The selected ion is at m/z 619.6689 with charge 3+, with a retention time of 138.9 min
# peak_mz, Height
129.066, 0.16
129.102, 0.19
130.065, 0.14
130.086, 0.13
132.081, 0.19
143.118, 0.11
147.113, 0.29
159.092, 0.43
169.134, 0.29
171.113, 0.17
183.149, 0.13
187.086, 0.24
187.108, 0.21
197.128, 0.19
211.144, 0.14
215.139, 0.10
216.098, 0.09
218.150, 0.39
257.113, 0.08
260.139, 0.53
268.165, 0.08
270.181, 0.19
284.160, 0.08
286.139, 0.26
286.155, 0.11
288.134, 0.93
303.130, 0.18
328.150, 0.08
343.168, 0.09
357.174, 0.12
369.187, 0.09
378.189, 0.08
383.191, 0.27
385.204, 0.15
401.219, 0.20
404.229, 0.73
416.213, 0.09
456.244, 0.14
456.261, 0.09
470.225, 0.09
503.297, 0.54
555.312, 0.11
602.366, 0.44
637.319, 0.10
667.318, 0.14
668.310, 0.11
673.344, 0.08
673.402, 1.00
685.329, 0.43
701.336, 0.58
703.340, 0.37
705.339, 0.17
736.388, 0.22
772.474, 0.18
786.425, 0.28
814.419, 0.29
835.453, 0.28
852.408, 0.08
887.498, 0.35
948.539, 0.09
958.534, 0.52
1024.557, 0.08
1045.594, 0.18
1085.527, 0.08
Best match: TWITNSPVADVAVVWAK
Confidence: very high
Chemical formula: C87H133N21O24
Explained intensity: 68%
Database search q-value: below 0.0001
Ion assignments:
- 673.402: y6
- 288.134: b2
- 404.229: y3
- 503.297: y4
- 260.139: a2
- 958.534: y9
- 602.366: y5
- 685.329: b6-H2O
- 159.092: imm W
- 218.150: y2
- 703.340: b6
- 887.498: y8
- 147.113: y1
- 169.134: int PV-CO
- 383.191: int PVAD
- 286.139: int VAD
- 401.219: b3
- 197.128: int PV
- 129.102: y1-H2O
- 270.181: int VAV
- 772.474: y7
- 303.130: int TNS
- 171.113: int VA
- 130.086: y1-NH3
- 357.174: int ADVA
- 143.118: int VA-CO
- 286.155: int VW
- 215.139: int IT
- 216.098: int TN
- 456.261: int AVVW
- 416.213: int ITNS
- 268.165: int PVA
- 1085.527: b10
- 284.160: int SPV
Looks chimeric with: RPDFANLPLVVEDFVK [z=3] - b3 369.187, y5 637.319, b6 701.336, y6 736.388, b7 814.419, y7 835.453, y8 948.539, b9 1024.557, y9 1045.594

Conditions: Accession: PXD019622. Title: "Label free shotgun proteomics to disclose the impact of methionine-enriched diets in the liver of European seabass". Sample from Dicentrarchus labrax. Conditions of this sample: material: liver; time: 85 days of feeding. Peptides were generated by digestion with trypsin. MS used: Q Exactive.